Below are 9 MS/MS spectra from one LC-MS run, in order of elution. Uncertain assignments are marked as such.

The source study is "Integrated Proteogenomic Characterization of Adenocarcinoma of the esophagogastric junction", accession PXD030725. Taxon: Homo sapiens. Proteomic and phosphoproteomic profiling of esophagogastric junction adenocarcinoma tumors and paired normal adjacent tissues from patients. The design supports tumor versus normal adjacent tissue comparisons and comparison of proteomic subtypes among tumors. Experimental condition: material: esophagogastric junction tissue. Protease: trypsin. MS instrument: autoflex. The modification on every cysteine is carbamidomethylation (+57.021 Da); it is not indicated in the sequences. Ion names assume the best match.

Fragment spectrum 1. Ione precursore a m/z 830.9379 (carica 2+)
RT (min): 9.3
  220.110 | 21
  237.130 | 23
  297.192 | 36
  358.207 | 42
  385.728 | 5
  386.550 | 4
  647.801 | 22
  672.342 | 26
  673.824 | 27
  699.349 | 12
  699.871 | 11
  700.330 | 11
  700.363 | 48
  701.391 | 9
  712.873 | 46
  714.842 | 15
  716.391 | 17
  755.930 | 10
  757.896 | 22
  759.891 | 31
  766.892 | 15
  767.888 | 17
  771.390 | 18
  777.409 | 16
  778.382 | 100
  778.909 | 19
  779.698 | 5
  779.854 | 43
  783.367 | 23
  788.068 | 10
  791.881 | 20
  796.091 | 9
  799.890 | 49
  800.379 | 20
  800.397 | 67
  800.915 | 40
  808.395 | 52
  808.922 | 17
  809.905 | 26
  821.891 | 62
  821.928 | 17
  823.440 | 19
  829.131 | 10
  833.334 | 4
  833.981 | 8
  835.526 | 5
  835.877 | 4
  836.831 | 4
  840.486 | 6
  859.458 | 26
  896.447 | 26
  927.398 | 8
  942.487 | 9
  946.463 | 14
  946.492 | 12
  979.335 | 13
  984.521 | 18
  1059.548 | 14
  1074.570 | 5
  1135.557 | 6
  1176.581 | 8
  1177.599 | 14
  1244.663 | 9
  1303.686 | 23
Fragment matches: none made
Best hit: unassigned

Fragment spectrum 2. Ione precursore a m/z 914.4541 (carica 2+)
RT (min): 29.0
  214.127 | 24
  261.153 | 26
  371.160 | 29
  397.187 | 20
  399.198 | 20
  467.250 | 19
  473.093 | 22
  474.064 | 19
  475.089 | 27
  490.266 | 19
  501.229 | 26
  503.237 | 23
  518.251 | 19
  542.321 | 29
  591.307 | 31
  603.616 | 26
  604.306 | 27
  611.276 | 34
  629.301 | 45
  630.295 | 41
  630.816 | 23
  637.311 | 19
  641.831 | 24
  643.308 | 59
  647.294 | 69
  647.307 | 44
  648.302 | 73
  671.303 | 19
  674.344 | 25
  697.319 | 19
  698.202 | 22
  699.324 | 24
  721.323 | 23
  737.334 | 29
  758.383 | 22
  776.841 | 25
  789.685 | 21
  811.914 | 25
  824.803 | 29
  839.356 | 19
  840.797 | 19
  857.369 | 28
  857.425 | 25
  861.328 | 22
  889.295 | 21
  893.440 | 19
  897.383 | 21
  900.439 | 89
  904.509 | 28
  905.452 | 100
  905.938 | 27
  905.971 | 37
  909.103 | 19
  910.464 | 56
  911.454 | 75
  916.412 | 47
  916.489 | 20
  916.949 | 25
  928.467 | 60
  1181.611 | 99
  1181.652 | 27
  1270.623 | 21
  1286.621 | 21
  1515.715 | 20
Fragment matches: 261.15 y2 +NK, 518.25 y5 +GAE, 674.34 y7 +VG, 900.44 y9 +PE, 1181.61 y12 +PLA, 591.31 y12++, 641.83 y13++ +T, 647.29 b7, 857.43 b9 +PL, 928.47 b10 +A, 501.23 y5-NH3, 910.46 b10-H2O, 911.45 b10-NH3, 905.45 p-H2O++, 905.94 p-NH3++
Best hit: STATGQTPLAPEVGGAENK (75%); else other (25%)

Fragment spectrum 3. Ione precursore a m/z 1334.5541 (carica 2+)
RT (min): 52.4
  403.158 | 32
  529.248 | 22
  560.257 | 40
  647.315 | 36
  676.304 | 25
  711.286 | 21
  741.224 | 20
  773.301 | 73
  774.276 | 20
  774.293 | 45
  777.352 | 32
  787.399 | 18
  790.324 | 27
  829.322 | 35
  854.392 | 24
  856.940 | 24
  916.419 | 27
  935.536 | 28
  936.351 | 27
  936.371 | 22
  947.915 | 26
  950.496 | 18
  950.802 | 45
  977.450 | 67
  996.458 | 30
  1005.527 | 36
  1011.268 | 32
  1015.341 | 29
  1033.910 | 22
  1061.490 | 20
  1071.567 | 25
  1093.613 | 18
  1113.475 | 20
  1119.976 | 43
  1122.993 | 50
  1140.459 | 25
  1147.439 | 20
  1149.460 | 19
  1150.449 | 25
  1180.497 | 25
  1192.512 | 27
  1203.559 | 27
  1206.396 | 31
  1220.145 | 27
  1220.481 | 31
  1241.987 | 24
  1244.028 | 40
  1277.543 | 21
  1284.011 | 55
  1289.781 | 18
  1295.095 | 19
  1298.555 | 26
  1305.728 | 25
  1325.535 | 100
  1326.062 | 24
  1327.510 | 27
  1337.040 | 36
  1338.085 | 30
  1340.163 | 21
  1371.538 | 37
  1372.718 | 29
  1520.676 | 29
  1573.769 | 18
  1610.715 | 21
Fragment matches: 773.30 y6, 936.37 y7 +Y, 1147.44 y9 +PN, 1371.54 y11 +SH, 1220.48 y20++, 1520.68 b13, 947.92 b16++ +PNY, 1325.54 p-NH3++
Best hit: NLHYFNSDSFASHPNYPYSDEY selected as M+1 (30%); else N[Deamidated]LHYFNSDSFASHPNYPYSDEY (10%); else other (60%)
Either deamidation, or the instrument picked a heavier isotope.

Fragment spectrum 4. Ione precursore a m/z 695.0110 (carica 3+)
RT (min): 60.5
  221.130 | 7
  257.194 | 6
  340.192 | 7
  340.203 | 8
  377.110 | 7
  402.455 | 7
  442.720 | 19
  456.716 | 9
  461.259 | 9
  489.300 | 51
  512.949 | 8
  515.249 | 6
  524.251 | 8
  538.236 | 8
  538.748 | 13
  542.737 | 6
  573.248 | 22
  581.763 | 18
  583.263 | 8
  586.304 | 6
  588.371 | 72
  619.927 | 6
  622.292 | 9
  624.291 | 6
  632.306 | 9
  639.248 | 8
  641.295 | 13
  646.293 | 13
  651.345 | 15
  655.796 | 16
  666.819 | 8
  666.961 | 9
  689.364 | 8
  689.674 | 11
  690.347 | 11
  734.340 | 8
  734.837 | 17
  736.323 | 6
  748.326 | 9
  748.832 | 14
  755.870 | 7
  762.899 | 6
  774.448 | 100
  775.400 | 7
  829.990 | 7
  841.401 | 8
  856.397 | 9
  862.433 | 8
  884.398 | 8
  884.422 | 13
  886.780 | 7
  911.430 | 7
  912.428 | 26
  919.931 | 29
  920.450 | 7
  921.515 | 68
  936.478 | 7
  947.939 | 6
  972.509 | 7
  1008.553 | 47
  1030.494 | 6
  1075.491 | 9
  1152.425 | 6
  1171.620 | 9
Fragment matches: 489.30 y5, 588.37 y6 +V, 774.45 y7 +W, 921.52 y8 +F, 461.26 y8++, 1008.55 y9 +S, 1171.62 y10 +Y, 586.30 y10++, 936.48 y16++, 340.20 b3 +PNK, 651.35 b6 +PVD, 912.43 b8 +TC, 456.72 b8++, 1075.49 b9 +Y, 581.76 b10++ +S, 748.33 b12++ +FW, 573.25 b10-NH3++, 646.29 b11-H2O++, 377.11 internal DTC, 748.83 b12++ 13C
Best hit: PNKPVDTCYSFWVGATLK (99%)

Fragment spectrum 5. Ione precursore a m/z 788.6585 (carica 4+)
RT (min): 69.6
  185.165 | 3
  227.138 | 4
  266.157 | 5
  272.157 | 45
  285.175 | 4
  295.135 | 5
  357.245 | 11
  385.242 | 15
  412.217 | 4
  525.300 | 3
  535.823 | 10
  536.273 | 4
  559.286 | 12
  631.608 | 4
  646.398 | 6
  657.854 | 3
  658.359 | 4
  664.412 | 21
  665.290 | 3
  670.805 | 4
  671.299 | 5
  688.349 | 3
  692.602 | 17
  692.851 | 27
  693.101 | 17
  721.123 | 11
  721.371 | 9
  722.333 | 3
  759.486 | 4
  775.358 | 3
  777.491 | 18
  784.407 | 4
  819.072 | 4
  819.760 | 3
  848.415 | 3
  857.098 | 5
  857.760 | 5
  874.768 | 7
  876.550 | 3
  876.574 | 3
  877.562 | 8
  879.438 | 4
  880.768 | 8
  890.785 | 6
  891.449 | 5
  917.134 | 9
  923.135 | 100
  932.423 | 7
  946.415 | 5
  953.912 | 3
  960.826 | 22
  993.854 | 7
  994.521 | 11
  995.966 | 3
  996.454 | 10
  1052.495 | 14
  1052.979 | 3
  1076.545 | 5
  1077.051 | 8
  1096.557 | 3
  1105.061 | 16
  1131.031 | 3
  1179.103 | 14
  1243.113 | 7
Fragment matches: 664.41 y6, 777.49 y7 +L, 876.57 y8 +V, 535.82 y10++ +GH, 657.85 y12++ +ED, 1076.55 y19++, 1105.06 y20++ +G, 819.07 y22+++ +VF, 857.10 y23+++ +N, 890.79 y24+++ +T, 923.14 y25+++ +P, 960.83 y26+++ +I, 993.85 y27+++ +V, 272.16 b3 +TAV, 385.24 b4 +I, 1096.56 y20-NH3++, 784.41 p-NH3++++, 412.22 internal PTNV, 559.29 internal PTNVF, 658.36 y12++ 13C, 1077.05 y19++ 13C
Best hit: TAVIPTNVFGPHDNFNIEDGHVLPGLIHK (90%)

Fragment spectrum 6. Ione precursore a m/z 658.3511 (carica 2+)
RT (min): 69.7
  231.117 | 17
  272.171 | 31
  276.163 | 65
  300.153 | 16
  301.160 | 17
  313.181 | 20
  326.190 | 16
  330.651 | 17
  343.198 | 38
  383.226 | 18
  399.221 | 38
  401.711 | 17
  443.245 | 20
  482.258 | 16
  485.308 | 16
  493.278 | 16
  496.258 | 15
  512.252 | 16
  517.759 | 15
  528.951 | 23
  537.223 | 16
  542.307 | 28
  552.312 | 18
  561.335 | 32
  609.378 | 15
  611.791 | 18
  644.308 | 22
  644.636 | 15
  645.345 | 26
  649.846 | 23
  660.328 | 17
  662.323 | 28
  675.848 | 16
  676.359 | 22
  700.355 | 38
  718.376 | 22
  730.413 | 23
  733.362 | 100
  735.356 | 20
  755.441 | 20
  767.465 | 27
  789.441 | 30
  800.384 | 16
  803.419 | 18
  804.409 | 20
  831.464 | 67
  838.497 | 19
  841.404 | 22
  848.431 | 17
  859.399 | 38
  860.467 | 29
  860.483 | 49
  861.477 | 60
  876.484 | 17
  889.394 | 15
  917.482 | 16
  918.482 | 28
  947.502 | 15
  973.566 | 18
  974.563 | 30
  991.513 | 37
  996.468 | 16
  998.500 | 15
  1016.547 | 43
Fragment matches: 662.32 y5, 733.36 y6 +A, 804.41 y7 +A, 917.48 y8 +L, 399.22 b4, 767.47 b8, 649.85 p-NH3++
Best hit: IGLDLAALN[Deamidated]MQR (40%); else IGLDLAALNMQ[Deamidated]R (20%); else other (40%)
Too few site-determining ions to place the modification firmly.

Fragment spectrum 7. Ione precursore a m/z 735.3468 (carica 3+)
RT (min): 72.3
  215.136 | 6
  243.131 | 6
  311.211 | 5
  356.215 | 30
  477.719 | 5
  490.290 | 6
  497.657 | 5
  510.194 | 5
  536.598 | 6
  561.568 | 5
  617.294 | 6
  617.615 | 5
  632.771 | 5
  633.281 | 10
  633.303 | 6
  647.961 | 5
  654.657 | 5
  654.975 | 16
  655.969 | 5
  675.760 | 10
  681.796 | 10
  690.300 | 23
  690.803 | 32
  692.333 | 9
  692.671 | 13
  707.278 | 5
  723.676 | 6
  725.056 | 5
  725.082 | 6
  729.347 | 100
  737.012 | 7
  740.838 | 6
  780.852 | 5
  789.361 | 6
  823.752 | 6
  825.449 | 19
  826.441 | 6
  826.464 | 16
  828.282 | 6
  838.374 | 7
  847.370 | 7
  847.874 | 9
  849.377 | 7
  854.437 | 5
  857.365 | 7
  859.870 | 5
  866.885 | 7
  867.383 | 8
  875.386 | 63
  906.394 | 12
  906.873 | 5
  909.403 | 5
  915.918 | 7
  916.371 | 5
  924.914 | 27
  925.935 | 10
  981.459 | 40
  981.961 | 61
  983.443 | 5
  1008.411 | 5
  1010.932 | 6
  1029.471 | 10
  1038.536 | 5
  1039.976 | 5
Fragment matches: none made
Best hit: unknown

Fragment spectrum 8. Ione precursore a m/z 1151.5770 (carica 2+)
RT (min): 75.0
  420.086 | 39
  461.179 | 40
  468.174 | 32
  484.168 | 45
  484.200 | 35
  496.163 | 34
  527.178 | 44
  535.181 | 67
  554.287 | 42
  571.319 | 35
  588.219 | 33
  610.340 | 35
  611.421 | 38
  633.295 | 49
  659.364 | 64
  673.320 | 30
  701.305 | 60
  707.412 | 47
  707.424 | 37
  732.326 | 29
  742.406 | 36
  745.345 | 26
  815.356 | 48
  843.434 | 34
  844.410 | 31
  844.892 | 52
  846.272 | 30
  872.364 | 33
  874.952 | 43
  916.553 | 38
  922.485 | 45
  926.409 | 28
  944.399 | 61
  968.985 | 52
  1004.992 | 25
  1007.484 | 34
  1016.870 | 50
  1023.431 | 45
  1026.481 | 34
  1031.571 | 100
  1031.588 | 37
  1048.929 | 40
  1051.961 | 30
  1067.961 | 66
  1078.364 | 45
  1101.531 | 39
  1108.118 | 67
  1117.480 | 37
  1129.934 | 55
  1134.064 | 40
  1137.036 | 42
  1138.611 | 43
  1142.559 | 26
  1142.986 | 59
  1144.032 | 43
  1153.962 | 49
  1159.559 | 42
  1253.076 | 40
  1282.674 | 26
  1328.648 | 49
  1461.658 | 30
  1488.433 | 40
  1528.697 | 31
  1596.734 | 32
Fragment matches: 916.55 y8, 1031.57 y9 +D, 922.49 y16++, 588.22 b6, 701.31 b7 +I, 815.36 b8 +N, 944.40 b9 +E, 1596.73 b15, 1142.56 p-H2O++
Best hit: NADGTEINEVEVDPITTFPLK (75%); else other (25%)

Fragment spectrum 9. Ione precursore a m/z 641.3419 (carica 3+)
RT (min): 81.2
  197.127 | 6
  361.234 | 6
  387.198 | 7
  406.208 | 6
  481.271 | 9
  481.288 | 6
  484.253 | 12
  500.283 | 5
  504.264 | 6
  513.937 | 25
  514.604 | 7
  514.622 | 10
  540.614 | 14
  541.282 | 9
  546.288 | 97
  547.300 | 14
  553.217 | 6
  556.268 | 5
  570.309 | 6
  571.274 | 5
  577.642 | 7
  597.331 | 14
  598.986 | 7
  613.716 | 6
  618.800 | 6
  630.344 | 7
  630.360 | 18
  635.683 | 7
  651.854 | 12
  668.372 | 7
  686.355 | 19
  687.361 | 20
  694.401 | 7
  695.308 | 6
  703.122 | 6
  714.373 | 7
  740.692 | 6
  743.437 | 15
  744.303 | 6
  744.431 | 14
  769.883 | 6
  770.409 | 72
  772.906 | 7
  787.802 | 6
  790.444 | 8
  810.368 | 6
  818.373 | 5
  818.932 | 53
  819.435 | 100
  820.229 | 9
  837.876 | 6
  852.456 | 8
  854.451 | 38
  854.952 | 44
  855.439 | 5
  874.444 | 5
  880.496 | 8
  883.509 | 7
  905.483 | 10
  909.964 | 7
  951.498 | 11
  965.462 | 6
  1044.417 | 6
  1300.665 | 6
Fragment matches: 630.36 y5, 743.44 y6 +L, 880.50 y7 +H, 1300.67 y10 +FLC, 686.36 y11++ +A, 770.41 y13++ +PA, 818.93 y14++ +P, 546.29 y14+++, 854.45 y15++ +A, 197.13 b2-H2O, 635.68 p-NH3+++, 387.20 internal PAAF, 484.25 internal PPAAF, 500.28 internal PAAFL, 819.44 y14++ 13C, 854.95 y15++ 13C
Best hit: LTAPPAAFLCHLDNLLR (99%)